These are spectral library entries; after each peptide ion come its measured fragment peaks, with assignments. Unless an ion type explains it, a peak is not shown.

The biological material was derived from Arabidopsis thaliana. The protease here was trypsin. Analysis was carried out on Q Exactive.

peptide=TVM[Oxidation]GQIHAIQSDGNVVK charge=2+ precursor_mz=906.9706
516.325;18 y5
533.241;6 b5
646.322;5 b6
718.381;13 y7
733.387;12 y14^2+
734.855;12 b14^2+
755.397;3 a7
765.372;5 b7-18
774.914;11 y15-64^2+
783.387;12 b7
784.377;17 b15^2+
790.422;8 b8-64
806.917;22 y15^2+
829.413;5 y8-17
846.447;11 y8
854.421;9 b8
874.976;100 precursor-64^2+
897.961;24 precursor-18^2+
959.520;24 y9
967.510;19 b9
1030.559;37 y10
1095.557;8 b10
1167.620;75 y11
1233.628;6 b12-64
1280.704;26 y12
1297.636;7 b12
1465.782;9 y14
1503.769;15 b15-64
1567.768;22 b15
Confidence: 0.99

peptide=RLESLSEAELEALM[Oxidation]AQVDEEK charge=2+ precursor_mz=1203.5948
599.358;2 b5
619.289;4 y5
664.838;1 b12^2+
747.360;3 y6
815.433;2 b7
818.388;3 y7
886.464;1 b8
901.429;2 y8-64
965.428;1 y8
1015.511;8 b9
1128.590;3 b10
1149.550;2 y10
1171.594;100 precursor-64^2+
1194.586;9 precursor-18^2+
1257.630;11 b11
1328.682;9 b12
1441.759;15 b13
Confidence: 0.99

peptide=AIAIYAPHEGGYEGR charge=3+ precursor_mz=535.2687
452.699;34 y8^2+
501.225;61 y9^2+
581.265;4 y5
618.275;24 y11^2+
638.291;27 y6
674.822;7 y12^2+
710.339;17 y13^2+
749.329;3 y7-18
767.336;41 y7
904.394;22 y8
1001.449;100 y9
1072.488;22 y10
1235.551;22 y11
Confidence: 0.99